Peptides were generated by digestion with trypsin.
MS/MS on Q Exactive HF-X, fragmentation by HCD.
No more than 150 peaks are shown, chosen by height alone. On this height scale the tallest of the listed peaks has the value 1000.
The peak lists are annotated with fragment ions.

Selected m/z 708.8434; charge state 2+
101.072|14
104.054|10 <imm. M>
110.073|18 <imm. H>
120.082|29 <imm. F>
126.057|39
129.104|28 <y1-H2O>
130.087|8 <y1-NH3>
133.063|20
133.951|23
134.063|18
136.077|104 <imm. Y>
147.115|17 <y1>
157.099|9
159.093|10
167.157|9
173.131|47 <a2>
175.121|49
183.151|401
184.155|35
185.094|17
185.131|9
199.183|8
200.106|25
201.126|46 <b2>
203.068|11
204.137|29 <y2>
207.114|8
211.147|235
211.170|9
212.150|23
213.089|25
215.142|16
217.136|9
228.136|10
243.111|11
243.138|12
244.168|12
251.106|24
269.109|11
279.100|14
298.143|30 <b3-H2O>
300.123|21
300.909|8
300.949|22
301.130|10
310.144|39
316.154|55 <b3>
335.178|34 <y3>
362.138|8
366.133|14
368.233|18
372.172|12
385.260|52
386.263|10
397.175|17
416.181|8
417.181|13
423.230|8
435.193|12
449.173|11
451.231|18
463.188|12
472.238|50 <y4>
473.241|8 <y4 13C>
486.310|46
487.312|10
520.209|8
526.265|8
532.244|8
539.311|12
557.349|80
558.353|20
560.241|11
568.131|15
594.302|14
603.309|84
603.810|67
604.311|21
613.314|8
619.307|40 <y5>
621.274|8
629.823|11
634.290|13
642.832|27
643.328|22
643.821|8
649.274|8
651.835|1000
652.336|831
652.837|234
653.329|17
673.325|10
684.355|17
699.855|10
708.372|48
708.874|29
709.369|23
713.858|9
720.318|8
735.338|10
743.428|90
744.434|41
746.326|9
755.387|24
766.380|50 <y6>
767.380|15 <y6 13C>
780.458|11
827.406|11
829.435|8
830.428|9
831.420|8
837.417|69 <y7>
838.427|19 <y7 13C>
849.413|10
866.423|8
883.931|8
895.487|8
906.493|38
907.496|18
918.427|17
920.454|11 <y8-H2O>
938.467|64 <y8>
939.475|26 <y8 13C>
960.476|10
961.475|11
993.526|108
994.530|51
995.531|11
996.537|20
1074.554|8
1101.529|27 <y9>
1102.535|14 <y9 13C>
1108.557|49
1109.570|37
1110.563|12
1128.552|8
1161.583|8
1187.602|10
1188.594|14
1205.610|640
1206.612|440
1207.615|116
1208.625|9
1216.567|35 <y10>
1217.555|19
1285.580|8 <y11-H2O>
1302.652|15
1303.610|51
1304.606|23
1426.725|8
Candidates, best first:
#1 ISDYTAFFHMGK (confidence 0.99)
Theoretical neutral mass: 1415.6544 Da | Precursor error: +12.6 ppm | Matched intensity: 13% | Cleavages seen: 10 of 11 | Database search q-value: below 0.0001 | From protein: Phosphate ABC transporter ATP-binding protein (pstB, A0AB35FYI5) | Residues: 240-251 | Species: Leuconostoc gelidum | Precursor neutral mass: 1415.672 Da
Probable second peptide in the scan: LPPDSYWATPLR/2 at m/z 708.38, with y1 175.121, b2 211.147, y3 385.260, b4 423.230, y4 486.310, y5 557.349, b6 673.325, y6 743.428, y7 906.493, y8 993.526, y9 1108.557, b10 1128.552, y10 1205.610